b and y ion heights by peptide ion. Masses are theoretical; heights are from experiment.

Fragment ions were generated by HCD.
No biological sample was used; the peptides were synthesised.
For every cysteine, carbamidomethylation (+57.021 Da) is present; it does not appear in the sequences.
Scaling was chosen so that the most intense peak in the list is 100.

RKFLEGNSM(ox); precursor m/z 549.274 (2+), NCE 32
• m_z 166.053 rel 100.0 ion y1
• m_z 253.085 rel 47.0 ion y2
• m_z 285.203 rel 6.0 ion b2
• m_z 366.214 rel 2.0 ion b6++
• m_z 367.128 rel 2.0 ion y3
• m_z 423.235 rel 4.0 ion b7++
• m_z 424.150 rel 4.0 ion y4
• m_z 432.272 rel 7.0 ion b3
• m_z 545.356 rel 16.0 ion b4
• m_z 553.192 rel 3.0 ion y5
• m_z 666.276 rel 1.0 ion y6
• m_z 674.398 rel 33.0 ion b5
• m_z 731.420 rel 16.0 ion b6
• m_z 845.463 rel 53.0 ion b7
• m_z 932.495 rel 26.0 ion b8

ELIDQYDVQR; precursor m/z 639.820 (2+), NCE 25
• m_z 175.119 rel 11.0 ion y1
• m_z 243.134 rel 67.0 ion b2
• m_z 303.178 rel 18.0 ion y2
• m_z 356.218 rel 9.0 ion b3
• m_z 402.246 rel 15.0 ion y3
• m_z 404.701 rel 5.0 ion y6++
• m_z 462.215 rel 6.0 ion y7++
• m_z 471.245 rel 4.0 ion b4
• m_z 517.273 rel 38.0 ion y4
• m_z 518.757 rel 20.0 ion y8++
• m_z 575.299 rel 3.0 ion y9++
• m_z 599.304 rel 3.0 ion b5
• m_z 680.336 rel 56.0 ion y5
• m_z 762.367 rel 2.0 ion b6
• m_z 808.395 rel 30.0 ion y6
• m_z 923.422 rel 100.0 ion y7
• m_z 1036.506 rel 39.0 ion y8

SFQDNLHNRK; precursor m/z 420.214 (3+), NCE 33
• m_z 147.113 rel 64.0 ion y1
• m_z 235.108 rel 15.0 ion b2
• m_z 277.662 rel 24.0 ion y4++
• m_z 303.214 rel 14.0 ion y2
• m_z 334.204 rel 13.0 ion y5++
• m_z 391.225 rel 22.0 ion y6++
• m_z 417.257 rel 62.0 ion y3
• m_z 448.738 rel 32.0 ion y7++
• m_z 512.768 rel 26.0 ion y8++
• m_z 554.316 rel 100.0 ion y4
• m_z 586.302 rel 12.0 ion y9++
• m_z 667.400 rel 25.0 ion y5
• m_z 781.443 rel 27.0 ion y6
• m_z 896.470 rel 32.0 ion y7

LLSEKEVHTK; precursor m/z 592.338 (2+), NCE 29
• m_z 147.113 rel 13.0 ion y1
• m_z 227.175 rel 42.0 ion b2
• m_z 248.160 rel 30.0 ion y2
• m_z 314.207 rel 5.0 ion b3
• m_z 385.219 rel 8.0 ion y3
• m_z 468.761 rel 5.0 ion b8++
• m_z 479.254 rel 81.0 ion y8++
• m_z 484.288 rel 7.0 ion y4
• m_z 519.285 rel 14.0 ion b9++
• m_z 535.796 rel 52.0 ion y9++
• m_z 613.330 rel 19.0 ion y5
• m_z 741.425 rel 30.0 ion y6
• m_z 799.456 rel 6.0 ion b7
• m_z 870.468 rel 6.0 ion y7
• m_z 936.515 rel 18.0 ion b8
• m_z 957.500 rel 100.0 ion y8

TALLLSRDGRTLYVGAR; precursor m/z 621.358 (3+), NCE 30
• m_z 173.092 rel 6.7 ion b2
• m_z 175.119 rel 13.3 ion y1
• m_z 286.176 rel 6.7 ion b3
• m_z 496.785 rel 100.0 ion y9++
• m_z 554.299 rel 13.3 ion y10++
• m_z 780.449 rel 13.3 ion b14++
• m_z 870.504 rel 26.7 ion b8

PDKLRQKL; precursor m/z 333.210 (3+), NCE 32
• m_z 132.102 rel 28.0 ion y1
• m_z 213.087 rel 22.0 ion b2
• m_z 260.197 rel 11.0 ion y2
• m_z 305.687 rel 4.0 ion b5++
• m_z 329.224 rel 5.0 ion y5++
• m_z 341.182 rel 4.0 ion b3
• m_z 369.716 rel 21.0 ion b6++
• m_z 393.271 rel 23.0 ion y6++
• m_z 433.764 rel 12.0 ion b7++
• m_z 450.785 rel 22.0 ion y7++
• m_z 544.357 rel 79.0 ion y4
• m_z 610.367 rel 7.0 ion b5
• m_z 657.441 rel 100.0 ion y5
• m_z 738.426 rel 3.0 ion b6
• m_z 785.536 rel 3.0 ion y6

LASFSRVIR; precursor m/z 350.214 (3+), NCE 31
• m_z 175.119 rel 19.0 ion y1
• m_z 185.128 rel 5.0 ion b2
• m_z 288.203 rel 3.0 ion y2
• m_z 315.706 rel 3.0 ion y5++
• m_z 387.271 rel 5.0 ion y3
• m_z 389.240 rel 6.0 ion y6++
• m_z 432.756 rel 66.0 ion y7++
• m_z 468.275 rel 100.0 ion y8++
• m_z 761.430 rel 4.0 ion b7

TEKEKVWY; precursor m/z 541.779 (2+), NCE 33
• m_z 182.081 rel 100.0 ion y1
• m_z 231.098 rel 66.7 ion b2
• m_z 358.203 rel 5.6 ion b6++
• m_z 359.193 rel 11.1 ion b3
• m_z 368.160 rel 44.4 ion y2
• m_z 426.734 rel 44.4 ion y6++
• m_z 451.243 rel 33.3 ion b7++
• m_z 488.235 rel 38.9 ion b4
• m_z 491.256 rel 13.9 ion y7++
• m_z 595.324 rel 19.4 ion y4
• m_z 616.330 rel 22.2 ion b5
• m_z 715.398 rel 55.6 ion b6
• m_z 724.366 rel 33.3 ion y5
• m_z 852.461 rel 83.3 ion y6
• m_z 901.478 rel 22.2 ion b7
• m_z 981.504 rel 5.6 ion y7

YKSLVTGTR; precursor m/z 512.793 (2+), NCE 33
• m_z 175.119 rel 4.0 ion y1
• m_z 292.166 rel 19.0 ion b2
• m_z 333.188 rel 3.0 ion y3
• m_z 379.198 rel 5.0 ion b3
• m_z 431.261 rel 18.0 ion y8++
• m_z 434.236 rel 11.0 ion y4
• m_z 492.282 rel 1.0 ion b4
• m_z 533.304 rel 15.0 ion y5
• m_z 591.350 rel 2.0 ion b5
• m_z 646.388 rel 16.0 ion y6
• m_z 733.420 rel 100.0 ion y7
• m_z 861.515 rel 2.0 ion y8

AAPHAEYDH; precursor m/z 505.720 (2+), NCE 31
• m_z 143.081 rel 6.0 ion b2
• m_z 156.077 rel 29.0 ion y1
• m_z 271.104 rel 6.0 ion y2
• m_z 386.156 rel 47.0 ion y6++
• m_z 434.167 rel 3.0 ion y3
• m_z 434.683 rel 100.0 ion y7++
• m_z 470.201 rel 4.0 ion y8++
• m_z 563.210 rel 5.0 ion y4
• m_z 634.247 rel 32.0 ion y5
• m_z 771.306 rel 14.0 ion y6
• m_z 855.363 rel 4.0 ion b8
• m_z 868.358 rel 9.0 ion y7

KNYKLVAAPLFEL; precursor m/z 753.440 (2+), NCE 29
• m_z 132.102 rel 26.7 ion y1
• m_z 261.145 rel 21.1 ion y2
• m_z 406.208 rel 7.8 ion b3
• m_z 408.213 rel 26.7 ion y3
• m_z 493.295 rel 28.9 ion b9++
• m_z 534.303 rel 17.8 ion b4
• m_z 549.837 rel 36.7 ion b10++
• m_z 618.350 rel 85.5 ion y5
• m_z 623.371 rel 35.5 ion b11++
• m_z 647.388 rel 18.9 ion b5
• m_z 687.893 rel 47.8 ion b12++
• m_z 689.387 rel 33.3 ion y6
• m_z 746.456 rel 28.9 ion b6
• m_z 760.424 rel 13.3 ion y7
• m_z 817.493 rel 27.8 ion b7
• m_z 888.530 rel 100.0 ion b8
• m_z 985.583 rel 7.8 ion b9
• m_z 1098.667 rel 52.2 ion b10
• m_z 1245.735 rel 36.7 ion b11